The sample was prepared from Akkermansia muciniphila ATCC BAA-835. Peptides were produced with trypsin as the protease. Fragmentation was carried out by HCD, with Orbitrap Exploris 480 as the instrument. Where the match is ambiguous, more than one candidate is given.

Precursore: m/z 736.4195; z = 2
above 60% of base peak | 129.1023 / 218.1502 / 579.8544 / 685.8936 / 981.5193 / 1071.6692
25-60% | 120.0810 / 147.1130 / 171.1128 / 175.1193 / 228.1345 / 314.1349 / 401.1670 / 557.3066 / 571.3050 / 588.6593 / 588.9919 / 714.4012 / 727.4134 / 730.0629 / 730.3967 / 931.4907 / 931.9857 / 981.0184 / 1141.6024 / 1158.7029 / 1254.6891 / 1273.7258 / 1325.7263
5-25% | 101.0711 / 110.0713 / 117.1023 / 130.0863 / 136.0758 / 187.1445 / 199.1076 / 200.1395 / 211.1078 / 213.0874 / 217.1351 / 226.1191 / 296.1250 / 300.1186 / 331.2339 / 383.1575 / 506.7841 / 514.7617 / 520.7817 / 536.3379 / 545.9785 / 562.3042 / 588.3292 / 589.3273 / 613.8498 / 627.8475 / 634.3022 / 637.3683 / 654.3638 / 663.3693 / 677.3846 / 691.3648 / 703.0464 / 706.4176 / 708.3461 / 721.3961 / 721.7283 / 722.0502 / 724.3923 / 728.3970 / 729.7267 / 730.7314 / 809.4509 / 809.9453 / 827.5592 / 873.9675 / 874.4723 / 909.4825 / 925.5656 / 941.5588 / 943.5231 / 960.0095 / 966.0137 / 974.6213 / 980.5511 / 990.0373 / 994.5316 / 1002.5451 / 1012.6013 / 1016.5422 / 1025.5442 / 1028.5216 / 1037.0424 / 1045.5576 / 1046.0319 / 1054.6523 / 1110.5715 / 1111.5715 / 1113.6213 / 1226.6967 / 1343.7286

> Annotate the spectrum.
- 147.1130: y(1) +K
- 218.1502: y(2) +A
- 331.2339: y(3) +L
- 974.6213: y(8)
- 1071.6692: y(9) +P
- 536.3379: y(9)++
- 1158.7029: y(10) +S
- 579.8544: y(10)++
- 1273.7258: y(11) +D
- 637.3683: y(11)++
- 685.8936: y(12)++ +P
- 199.1076: b(2) +TP
- 314.1349: b(3) +D
- 401.1670: b(4) +S
- 1028.5216: b(9)
- 514.7617: b(9)++
- 1141.6024: b(10) +L
- 571.3050: b(10)++
- 1254.6891: b(11) +L
- 627.8475: b(11)++
- 1325.7263: b(12) +A
- 663.3693: b(12)++
- 129.1023: y(1)-H2O
- 130.0863: y(1)-NH3
- 200.1395: y(2)-H2O
- 1054.6523: y(9)-NH3
- 677.3846: y(12)-NH3++
- 296.1250: b(3)-H2O
- 383.1575: b(4)-H2O
- 562.3042: b(10)-H2O++
- 654.3638: b(12)-H2O++
- 171.1128: a(2)
- 1226.6967: a(11)
- 727.4134: precursor-H2O++
- 213.0874: internal PD
- 228.1345: internal NL
- 300.1186: internal PDS
- 120.0810: F immonium

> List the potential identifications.
TPDSPFIRNLLAK
Probability: 99%

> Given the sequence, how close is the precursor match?
The calculated m/z comes out at 736.4170, for an error of +3.4 ppm.

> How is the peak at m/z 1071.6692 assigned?
Identity of m/z 1071.6692: y(9) - the last 9 residues (PFIRNLLAK), charge 1+.

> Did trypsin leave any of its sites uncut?
Yes, 1; the enzyme did not cut after R8.

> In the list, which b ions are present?
b2, b3, b4, b9, b10, b11 and b12.